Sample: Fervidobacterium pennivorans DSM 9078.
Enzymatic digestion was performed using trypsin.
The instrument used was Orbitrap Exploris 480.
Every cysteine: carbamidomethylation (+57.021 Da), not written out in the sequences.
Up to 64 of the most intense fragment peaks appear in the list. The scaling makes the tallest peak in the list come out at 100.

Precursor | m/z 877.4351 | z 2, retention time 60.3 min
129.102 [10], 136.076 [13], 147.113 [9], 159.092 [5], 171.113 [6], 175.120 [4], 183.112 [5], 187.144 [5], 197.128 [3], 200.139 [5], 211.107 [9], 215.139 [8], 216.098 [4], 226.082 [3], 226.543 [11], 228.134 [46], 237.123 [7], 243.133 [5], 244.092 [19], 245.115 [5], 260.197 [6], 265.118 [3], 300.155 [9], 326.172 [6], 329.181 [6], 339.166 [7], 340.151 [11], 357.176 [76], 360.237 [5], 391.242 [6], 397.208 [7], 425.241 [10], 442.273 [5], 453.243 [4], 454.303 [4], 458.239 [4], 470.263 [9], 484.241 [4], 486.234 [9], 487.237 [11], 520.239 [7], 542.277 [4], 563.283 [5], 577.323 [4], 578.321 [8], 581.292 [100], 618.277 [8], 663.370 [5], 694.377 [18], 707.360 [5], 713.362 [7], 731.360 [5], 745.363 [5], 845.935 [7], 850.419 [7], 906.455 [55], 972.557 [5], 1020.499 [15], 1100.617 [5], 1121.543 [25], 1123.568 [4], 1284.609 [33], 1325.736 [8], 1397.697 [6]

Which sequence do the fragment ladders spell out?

The precursor's neutral mass is 1752.856 Da, given m/z 877.4351 and charge 2+.

y ions, from the C-terminus, starting at water plus a proton (19.018):
y1 147.113: +128.095 = K
y3 397.208: +250.095 = a gap (could be S + Y, in either order)
y4 484.241: +87.033 = S
y5 581.292: +97.051 = P
y6 694.377: +113.085 = L/I
y8 906.455: +212.078 = a gap (could be D + P, in either order)
y9 1020.499: +114.044 = N
y10 1121.543: +101.044 = T
y11 1284.609: +163.066 = Y
y12 1397.697: +113.088 = L/I
The gap from the last y ion to the whole peptide (MH+) is 356.17, which corresponds to a stretch of undetermined residues

b series read N-terminus first; origin at a proton (1.007):
b2 228.134: +227.127 = a gap (could be A + R, or L/I + N, or Q + V, in either order)
b3 357.176: +129.042 = E
b4 470.263: +113.087 = L/I

The steps fix [227.127]ELYTN[212.078]LPS[250.095]K, where a mass stands for residues that they leave open. L stands for leucine or isoleucine, which have the same mass.

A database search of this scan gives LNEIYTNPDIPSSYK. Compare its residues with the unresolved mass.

LN weighs 227.127, for the gap of 227.127.
PD weighs 212.080, for the gap of 212.078.
SY weighs 250.095, for the gap of 250.095.
The whole peptide comes to 1752.857 Da, against 1752.856 measured.

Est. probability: 0.99
Annotation: 129.102 y1-H2O, 136.076 immonium Y, 147.113 y1, 200.139 a2, 211.107 b2-NH3, 215.139 internal EI-CO, 216.098 internal TN, 226.082 internal NE-H2O, 228.134 b2, 237.123 internal YT-CO, 243.133 internal EI, 244.092 internal NE, 265.118 internal YT, 326.172 internal PDI, 329.181 a3, 339.166 b3-H2O, 340.151 b3-NH3, 357.176 b3, 397.208 y3, 470.263 b4, 484.241 y4, 520.239 internal NEIY, 563.283 y5-H2O, 581.292 y5, 694.377 y6, 906.455 y8, 1020.499 y9, 1121.543 y10, 1284.609 y11, 1397.697 y12